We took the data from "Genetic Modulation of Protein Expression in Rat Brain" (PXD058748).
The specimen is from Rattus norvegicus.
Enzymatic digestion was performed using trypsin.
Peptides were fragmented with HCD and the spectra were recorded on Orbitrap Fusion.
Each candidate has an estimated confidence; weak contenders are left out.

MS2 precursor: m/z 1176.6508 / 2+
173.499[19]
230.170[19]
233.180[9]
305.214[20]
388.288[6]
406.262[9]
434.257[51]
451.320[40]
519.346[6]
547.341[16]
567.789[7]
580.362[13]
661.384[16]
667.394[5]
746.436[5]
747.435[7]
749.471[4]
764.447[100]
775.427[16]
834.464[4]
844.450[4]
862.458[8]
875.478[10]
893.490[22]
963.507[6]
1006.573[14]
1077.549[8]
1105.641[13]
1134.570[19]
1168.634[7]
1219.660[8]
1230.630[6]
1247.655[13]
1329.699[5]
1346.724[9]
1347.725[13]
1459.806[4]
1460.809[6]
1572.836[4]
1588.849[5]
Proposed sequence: [TMTpro]-ELNNSTNGIVIEPSEK[TMTpro] [firm]
Share of listed intensity explained: 87%
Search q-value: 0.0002
Precursor neutral mass: 2351.287 Da
Stretches of unproven order: none
Marked peaks: 305.214: tag ion | 406.262: a1 | 434.257: b1 | 451.320: y1 | 519.346: a2 | 547.341: b2 | 580.362: y2 | 661.384: b3 | 667.394: y3 | 746.436: y4-H2O | 747.435: a4 | 764.447: y4 | 775.427: b4 | 834.464: a5 | 844.450: b5-H2O | 862.458: b5 | 875.478: y5-H2O | 893.490: y5 | 963.507: b6 | 1006.573: y6 | 1077.549: b7 | 1105.641: y7 | 1134.570: b8 | 1219.660: a9 | 1230.630: b9-NH3 | 1247.655: b9 | 1329.699: b10-NH3 | 1346.724: b10 | 1347.725: b10 13C | 1459.806: b11 | 1460.809: b11 13C | 1588.849: b12